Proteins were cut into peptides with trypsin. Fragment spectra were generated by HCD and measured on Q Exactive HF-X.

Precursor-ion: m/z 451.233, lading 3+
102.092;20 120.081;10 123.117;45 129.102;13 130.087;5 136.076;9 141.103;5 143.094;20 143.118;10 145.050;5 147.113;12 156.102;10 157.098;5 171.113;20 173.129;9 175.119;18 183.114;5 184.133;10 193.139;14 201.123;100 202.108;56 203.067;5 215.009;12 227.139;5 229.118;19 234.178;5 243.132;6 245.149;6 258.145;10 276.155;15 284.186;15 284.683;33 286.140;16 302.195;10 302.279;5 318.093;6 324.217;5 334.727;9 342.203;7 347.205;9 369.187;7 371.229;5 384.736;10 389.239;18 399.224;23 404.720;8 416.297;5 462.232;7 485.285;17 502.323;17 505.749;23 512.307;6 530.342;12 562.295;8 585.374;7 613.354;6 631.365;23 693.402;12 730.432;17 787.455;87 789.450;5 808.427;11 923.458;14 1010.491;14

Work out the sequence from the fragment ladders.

At charge 3+, a precursor m/z of 451.233 gives a neutral mass of 1350.677 Da.

For the y series, read from the C-terminus and start from water plus a proton (19.018):
y1 175.119: +156.101 = R
y3 416.297: +241.178 = maybe K + L/I; order not shown
y4 530.342: +114.045 = N
y5 693.402: +163.060 = Y
y6 808.427: +115.025 = D
y7 923.458: +115.031 = D
y8 1010.491: +87.033 = S
From the final y ion to the full peptide (MH+): 341.19 = a gap of unknown composition

b series, read from the N-terminus, starting from a proton (1.007):
b2 229.118: +228.111 = maybe D + L/I, or E + V, or M + P; order not shown
b3 342.203: +113.085 = L/I

Result: [gap 228.111]LSDDYN[gap 241.178]R, incomplete where a mass is shown. L stands for leucine or isoleucine, which have the same mass.

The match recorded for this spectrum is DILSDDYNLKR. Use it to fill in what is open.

- DI: calculated 228.111, observed 228.111
- LK: calculated 241.179, observed 241.178
Its calculated mass is 1350.678 Da, and the precursor gives 1350.677.

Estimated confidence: near certain
Labelled peaks:
* 175.119 = y1
* 416.297 = y3
* 530.342 = y4
* 693.402 = y5
* 347.205 = y5 2+
* 808.427 = y6
* 404.720 = y6 2+
* 923.458 = y7
* 462.232 = y7 2+
* 1010.491 = y8
* 505.749 = y8 2+
* 562.295 = y9 2+
* 229.118 = b2
* 342.203 = b3
* 201.123 = a2
* 318.093 = internal-SDD
* 136.076 = imm(Y)